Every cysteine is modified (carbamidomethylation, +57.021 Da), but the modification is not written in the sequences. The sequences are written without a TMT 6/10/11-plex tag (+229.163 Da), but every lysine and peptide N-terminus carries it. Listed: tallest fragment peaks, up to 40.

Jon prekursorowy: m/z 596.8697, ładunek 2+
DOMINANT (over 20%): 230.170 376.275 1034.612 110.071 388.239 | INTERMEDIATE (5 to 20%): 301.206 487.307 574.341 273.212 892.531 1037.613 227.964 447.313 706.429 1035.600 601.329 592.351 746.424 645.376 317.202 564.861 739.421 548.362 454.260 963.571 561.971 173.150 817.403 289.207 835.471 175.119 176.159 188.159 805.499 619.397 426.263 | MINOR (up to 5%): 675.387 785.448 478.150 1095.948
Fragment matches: 230.17 (whole tag), 273.21 (a1), 301.21 (b1), 376.28 (y1), 388.24 (b2), 447.31 (y2), 487.31 (b3), 548.36 (y3), 574.34 (b4), 619.40 (y4), 645.38 (b5), 706.43 (y5), 746.42 (b6), 805.50 (y6), 892.53 (y7)
Interpretation: ASVSATAK (prob. 99%)
Modified residues: only the fixed ones | Precursor error: +1.6 ppm | Share of listed intensity explained: 57% | Backbone bonds with an ion: 7 of 7 | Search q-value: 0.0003 | Observed mass: 1191.725 Da | Residues the ladder does not order: none

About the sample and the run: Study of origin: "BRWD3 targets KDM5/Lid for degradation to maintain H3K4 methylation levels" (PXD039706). The analysed material came from Drosophila melanogaster. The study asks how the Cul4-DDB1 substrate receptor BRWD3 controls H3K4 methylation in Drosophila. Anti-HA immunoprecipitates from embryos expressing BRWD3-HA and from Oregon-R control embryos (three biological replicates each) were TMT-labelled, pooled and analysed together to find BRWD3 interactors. Proteolysis was carried out with trypsin. The instrument in this experiment was Orbitrap Fusion; ions were fragmented by HCD.